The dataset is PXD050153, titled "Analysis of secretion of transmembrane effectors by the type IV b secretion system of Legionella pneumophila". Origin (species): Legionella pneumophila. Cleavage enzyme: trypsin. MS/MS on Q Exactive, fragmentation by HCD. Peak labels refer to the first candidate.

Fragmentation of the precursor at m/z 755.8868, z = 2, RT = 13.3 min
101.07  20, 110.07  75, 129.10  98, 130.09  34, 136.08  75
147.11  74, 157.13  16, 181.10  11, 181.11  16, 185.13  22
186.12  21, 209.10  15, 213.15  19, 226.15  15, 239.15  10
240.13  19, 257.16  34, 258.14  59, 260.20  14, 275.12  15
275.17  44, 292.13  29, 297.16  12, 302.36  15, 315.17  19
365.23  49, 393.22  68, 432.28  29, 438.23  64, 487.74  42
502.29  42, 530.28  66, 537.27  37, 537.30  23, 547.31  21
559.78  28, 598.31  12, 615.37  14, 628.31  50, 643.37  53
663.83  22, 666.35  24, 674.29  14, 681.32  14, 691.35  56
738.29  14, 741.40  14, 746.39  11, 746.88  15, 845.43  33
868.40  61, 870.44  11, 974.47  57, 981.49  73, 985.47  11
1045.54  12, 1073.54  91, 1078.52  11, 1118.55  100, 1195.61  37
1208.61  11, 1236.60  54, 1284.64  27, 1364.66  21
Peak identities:
  147.11 y1
  275.17 y2
  438.23 y3
  537.30 y4
  666.35 y5
  868.40 y7
  981.49 y8
  1118.55 y9
  559.78 y9++
  628.31 y10++
  663.83 y11++
  185.13 b2
  393.22 b4
  530.28 b5
  643.37 b6
  845.43 b8
  974.47 b9
  487.74 b9++
  1073.54 b10
  537.27 b10++
  1236.60 b11
  1364.66 b12
  129.10 y1-H2O
  130.09 y1-NH3
  257.16 y2-H2O
  258.14 y2-NH3
  157.13 a2
  365.23 a4
  502.29 a5
  615.37 a6
  1045.54 a10
  1208.61 a11
  746.88 p-H2O++
  181.11 internal AH-CO
  209.10 internal AH
  275.12 internal HH
  292.13 internal YQ
  101.07 imm(Q)
  110.07 imm(H)
  136.08 imm(Y)
Best candidate: ALAHHISDEVYQK (almost certain)
Chemical formula: C67H103N19O21
Share of listed intensity explained: 80%
Backbone bonds with an ion: 10 of 12
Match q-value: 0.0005
Source protein: Tol-Pal system protein TolB (tolB, Q5ZV69)
Location: 130-142
Neutral mass: 1509.759 Da
Order not shown by the fragments: A1-L2, S7-D8
Probably co-isolated: KPPINNPSDDATIK, 2+, precursor 755.40. Ions: b2 226.15, y2 260.20, y4 432.28, y5 547.31, b10 1078.52, y12 1284.64